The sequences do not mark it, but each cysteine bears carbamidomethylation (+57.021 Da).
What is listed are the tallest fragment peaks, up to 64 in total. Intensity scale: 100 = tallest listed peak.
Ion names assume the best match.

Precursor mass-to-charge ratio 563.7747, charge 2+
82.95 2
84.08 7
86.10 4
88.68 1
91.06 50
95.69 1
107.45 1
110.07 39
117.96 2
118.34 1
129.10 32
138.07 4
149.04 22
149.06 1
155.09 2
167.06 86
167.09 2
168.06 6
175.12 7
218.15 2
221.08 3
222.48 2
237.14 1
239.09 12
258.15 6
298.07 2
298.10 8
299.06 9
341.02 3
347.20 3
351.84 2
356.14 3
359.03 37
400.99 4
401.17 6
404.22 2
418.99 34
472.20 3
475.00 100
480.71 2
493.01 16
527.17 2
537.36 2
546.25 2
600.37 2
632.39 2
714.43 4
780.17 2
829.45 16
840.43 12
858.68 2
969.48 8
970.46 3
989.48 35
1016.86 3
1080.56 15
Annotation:
- 175.12: y1
- 600.37: y6
- 714.43: y7
- 829.45: y8
- 989.48: y9
- 298.10: b2
- 527.17: b4
- 356.14: b6^2
- 86.10: imm. L/I
- 110.07: imm. H
Shortlist:
1. HCDNALAVAR - 99%
PTMs: only the fixed ones
Molecular formula: C45H75N17O15S
Precursor mass error: -0.1 ppm
Explained intensity: 19%
Bond coverage: 6 of 9
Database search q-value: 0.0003

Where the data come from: The sample was taken from Pseudomonas aeruginosa BWHPSA046. Recorded for this sample: strain: PAO1; material: total cell lysate; extract: streptavidin enrichment of desthiobiotin-clicked proteins. Protein digestion was performed with trypsin. Source instrument: Q Exactive Plus. These are deconvoluted peaks, so an ion of higher charge, the precursor included, can appear at its 1+ m/z.